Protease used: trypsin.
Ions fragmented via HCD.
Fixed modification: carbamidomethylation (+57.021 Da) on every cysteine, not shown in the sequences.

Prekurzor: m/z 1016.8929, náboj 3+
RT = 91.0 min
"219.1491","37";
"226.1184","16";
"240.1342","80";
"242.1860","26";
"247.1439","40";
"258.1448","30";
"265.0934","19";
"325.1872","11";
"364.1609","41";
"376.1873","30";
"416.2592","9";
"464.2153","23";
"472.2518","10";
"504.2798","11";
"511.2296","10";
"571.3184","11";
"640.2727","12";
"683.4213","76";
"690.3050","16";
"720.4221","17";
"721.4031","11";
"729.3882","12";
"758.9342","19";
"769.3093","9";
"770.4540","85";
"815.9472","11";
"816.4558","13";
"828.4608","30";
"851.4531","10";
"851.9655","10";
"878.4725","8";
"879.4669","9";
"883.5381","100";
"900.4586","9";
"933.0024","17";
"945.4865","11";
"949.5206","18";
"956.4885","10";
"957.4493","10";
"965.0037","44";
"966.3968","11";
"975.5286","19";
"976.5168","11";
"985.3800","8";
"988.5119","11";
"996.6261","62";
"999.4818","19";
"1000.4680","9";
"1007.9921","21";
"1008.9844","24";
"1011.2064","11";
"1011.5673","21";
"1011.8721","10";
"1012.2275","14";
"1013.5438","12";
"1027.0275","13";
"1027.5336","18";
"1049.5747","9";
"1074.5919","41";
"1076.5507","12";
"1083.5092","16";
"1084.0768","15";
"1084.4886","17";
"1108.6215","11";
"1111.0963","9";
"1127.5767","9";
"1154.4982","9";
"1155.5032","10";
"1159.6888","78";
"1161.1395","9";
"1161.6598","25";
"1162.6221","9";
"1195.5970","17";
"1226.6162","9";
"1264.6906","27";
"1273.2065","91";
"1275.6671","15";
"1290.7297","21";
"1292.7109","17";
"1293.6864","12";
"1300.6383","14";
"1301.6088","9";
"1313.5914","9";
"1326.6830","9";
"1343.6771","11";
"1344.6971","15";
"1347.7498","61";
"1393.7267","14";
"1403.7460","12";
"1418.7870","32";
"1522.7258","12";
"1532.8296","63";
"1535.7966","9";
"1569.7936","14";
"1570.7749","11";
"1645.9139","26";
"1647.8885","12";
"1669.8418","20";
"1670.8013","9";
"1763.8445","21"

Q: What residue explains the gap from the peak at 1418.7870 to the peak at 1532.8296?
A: It works out to 114.0426, which fits asparagine (N) (residue mass 114.0429).

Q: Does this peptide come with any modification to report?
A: Negative.

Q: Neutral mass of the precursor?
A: Result 3047.657 Da; calc: (m/z − 1.00728) × 3.

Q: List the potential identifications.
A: FVEKPQVFVSNKINAGMYILSPAVLQR, probability 0.99

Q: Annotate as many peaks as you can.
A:
416.2592	y3 +LQR
683.4213	y6 +PAV
770.4540	y7 +S
883.5381	y8 +L
996.6261	y9 +I
1159.6888	y10 +Y
1290.7297	y11 +M
1347.7498	y12 +G
1418.7870	y13 +A
1532.8296	y14 +N
1645.9139	y15 +I
1111.0963	y20++
1273.2065	y23++ +PQV
247.1439	b2 +FV
376.1873	b3 +E
504.2798	b4 +K
729.3882	b6 +PQ
828.4608	b7 +V
975.5286	b8 +F
1074.5919	b9 +V
1275.6671	b11 +SN
1403.7460	b12 +K
758.9342	b13++ +I
815.9472	b14++ +N
851.4531	b15++ +A
945.4865	b17++ +GM
1027.0275	b18++ +Y
1264.6906	y23-NH3++
219.1491	a2
1011.2064	prec-NH3+++
226.1184	int PQ
240.1342	int EK-H2O
242.1860	int KI
258.1448	int EK
325.1872	int PQV
472.2518	int PQVF
816.4558	b14++ M+1
1027.5336	b18++ M+1

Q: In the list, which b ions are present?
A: b2, b3, b4, b6, b7, b8, b9, b11, b12, b13, b14, b15, b17 and b18.

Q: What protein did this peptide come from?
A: Mannose-1-phosphate guanylyltransferase catalytic subunit beta (Gmppb, Q8BTZ7), residues 159 to 185.